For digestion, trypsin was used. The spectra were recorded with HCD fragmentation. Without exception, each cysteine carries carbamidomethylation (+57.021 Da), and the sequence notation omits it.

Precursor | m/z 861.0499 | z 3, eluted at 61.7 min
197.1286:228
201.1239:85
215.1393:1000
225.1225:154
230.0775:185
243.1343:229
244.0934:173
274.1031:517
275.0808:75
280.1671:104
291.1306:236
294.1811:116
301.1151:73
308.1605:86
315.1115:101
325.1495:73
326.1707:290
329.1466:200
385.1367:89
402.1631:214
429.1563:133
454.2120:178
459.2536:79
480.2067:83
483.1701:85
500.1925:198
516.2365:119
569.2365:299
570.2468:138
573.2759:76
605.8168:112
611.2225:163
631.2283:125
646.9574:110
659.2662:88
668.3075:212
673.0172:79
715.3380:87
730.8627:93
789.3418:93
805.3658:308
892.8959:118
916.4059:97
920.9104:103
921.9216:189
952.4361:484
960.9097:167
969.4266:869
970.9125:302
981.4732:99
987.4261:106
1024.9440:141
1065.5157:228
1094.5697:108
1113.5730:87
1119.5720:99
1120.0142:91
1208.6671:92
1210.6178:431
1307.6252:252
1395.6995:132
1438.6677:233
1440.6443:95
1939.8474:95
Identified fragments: y2 = 294.1811 | y3 = 454.2120 | y4 = 569.2365 | y5 = 668.3075 | y6 = 805.3658 | y7 = 952.4361 | y8 = 1065.5157 | y10 = 1307.6252 | y11 = 1438.6677 | y16(2+) = 969.4266 | b2 = 243.1343 | y16-NH3(2+) = 960.9097 | y17-NH3(2+) = 1024.9440 | b2-H2O = 225.1225 | b3-H2O = 326.1707 | a2 = 215.1393 | int(DQ) = 244.0934 | int(TGD) = 274.1031 | int(CN) = 275.0808 | int(GDQ) = 301.1151 | int(PGC) = 315.1115 | int(TGDQ) = 402.1631 | int(PGCN) = 429.1563 | int(PGCNA) = 500.1925 | int(PGCNAM) = 631.2283
Proposed sequence: EITGDQPGCNAMNQIFHVDCFK - secure, 99%
Mods: only the fixed ones | Chemical formula: C109H165N31O36S3 | Mass error: +3.2 ppm | Share of listed intensity explained: 58% | Bond coverage: 11 of 21 | Measured neutral mass: 2580.128 Da | Order not fixed by the main ion series: E1-I2, T3-Q6, P7-A11, N13-Q14, F21-K22